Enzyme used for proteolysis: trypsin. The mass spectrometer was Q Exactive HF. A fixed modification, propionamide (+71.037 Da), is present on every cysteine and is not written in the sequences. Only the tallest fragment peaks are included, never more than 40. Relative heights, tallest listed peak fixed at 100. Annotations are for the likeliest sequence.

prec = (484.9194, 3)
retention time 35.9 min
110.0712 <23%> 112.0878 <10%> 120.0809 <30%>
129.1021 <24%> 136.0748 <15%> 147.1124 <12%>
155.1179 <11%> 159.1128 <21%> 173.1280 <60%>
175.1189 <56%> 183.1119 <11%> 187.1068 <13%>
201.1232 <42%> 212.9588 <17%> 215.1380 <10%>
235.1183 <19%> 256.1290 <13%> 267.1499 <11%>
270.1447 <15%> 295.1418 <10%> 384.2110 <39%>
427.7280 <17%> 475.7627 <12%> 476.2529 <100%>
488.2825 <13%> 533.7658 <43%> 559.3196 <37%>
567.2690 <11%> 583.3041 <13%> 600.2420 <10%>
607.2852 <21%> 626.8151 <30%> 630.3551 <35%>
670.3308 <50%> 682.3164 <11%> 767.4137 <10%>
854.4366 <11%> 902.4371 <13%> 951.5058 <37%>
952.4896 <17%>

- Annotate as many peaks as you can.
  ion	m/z
imm H	110.0712
imm R-NH3	112.0878
SV-CO internal	159.1128
a2	173.1280
y1	175.1189
b2-H2O	183.1119
SV internal	187.1068
b2	201.1232
b3-H2O	270.1447
y7²⁺	384.2110
y8²⁺	427.7280
y9²⁺	476.2529
y4	488.2825
y10²⁺	533.7658
y5	559.3196
y11²⁺	583.3041
y12²⁺	626.8151
y6	630.3551
y13²⁺	670.3308
y7	767.4137
y9	951.5058

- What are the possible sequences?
  LSSVDPSHAAVVN(+0.98)R
Estimated confidence: 98%

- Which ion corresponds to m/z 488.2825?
  The ion y4 gives the peak at m/z 488.2825; it corresponds to the last 4 residues (VVNR), charge 1+.

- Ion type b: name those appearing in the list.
  b2.